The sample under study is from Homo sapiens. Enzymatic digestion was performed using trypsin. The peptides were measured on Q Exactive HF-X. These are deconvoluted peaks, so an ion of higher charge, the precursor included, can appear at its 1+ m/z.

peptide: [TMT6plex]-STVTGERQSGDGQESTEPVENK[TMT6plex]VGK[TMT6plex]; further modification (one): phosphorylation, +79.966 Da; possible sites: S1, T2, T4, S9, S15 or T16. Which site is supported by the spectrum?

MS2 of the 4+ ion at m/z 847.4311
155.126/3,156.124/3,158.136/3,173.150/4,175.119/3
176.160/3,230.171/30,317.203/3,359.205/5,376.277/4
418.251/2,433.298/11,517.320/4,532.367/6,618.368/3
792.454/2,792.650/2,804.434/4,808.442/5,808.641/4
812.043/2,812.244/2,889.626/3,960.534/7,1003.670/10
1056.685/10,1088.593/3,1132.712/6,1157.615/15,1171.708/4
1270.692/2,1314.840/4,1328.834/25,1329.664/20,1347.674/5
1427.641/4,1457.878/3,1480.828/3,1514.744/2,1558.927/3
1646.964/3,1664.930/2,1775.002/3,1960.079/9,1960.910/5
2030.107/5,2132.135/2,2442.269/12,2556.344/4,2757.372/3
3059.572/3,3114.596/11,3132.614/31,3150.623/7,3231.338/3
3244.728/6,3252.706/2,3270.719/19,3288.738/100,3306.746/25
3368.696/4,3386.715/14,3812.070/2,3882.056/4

S9, not T4, is consistent with b6+ at 804.434, b7+ at 960.534 and b8+ at 1088.593. Localization to S9 is in line with b11+ at 1427.641, y12+ at 1775.002 and y14+ at 1960.079; localization to S15 is not. S9, not T2, is consistent with b3+ at 517.320, b6+ at 804.434 and b7+ at 960.534. The residue carrying it is S9: [TMT6plex]-STVTGERQS[Phospho]GDGQESTEPVENK[TMT6plex]VGK[TMT6plex].

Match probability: 0.99
Peak labels: y1+ (376.277) | y2+ (433.298) | y3+ (532.367) | y4+ (889.626) | y5+ (1003.670) | y6+ (1132.712) | y8+ (1328.834) | y9+ (1457.878) | y10+ (1558.927) | y12+ (1775.002) | y14+ (1960.079) | y16+ (2132.135) | b1+ (317.203) | b2+ (418.251) | b3+ (517.320) | b4+ (618.368) | b6+ (804.434) | b7+ (960.534) | b8+ (1088.593) | b11+ (1427.641) | y20-H2O++ (1347.674) | b9-H3PO4+ (1157.615) | b11-H3PO4+ (1329.664) | b13-H3PO4+ (1514.744) | b17-H3PO4+ (1960.910) | b22-H3PO4+ (2757.372) | parent+ (3386.715) | tag ion (230.171)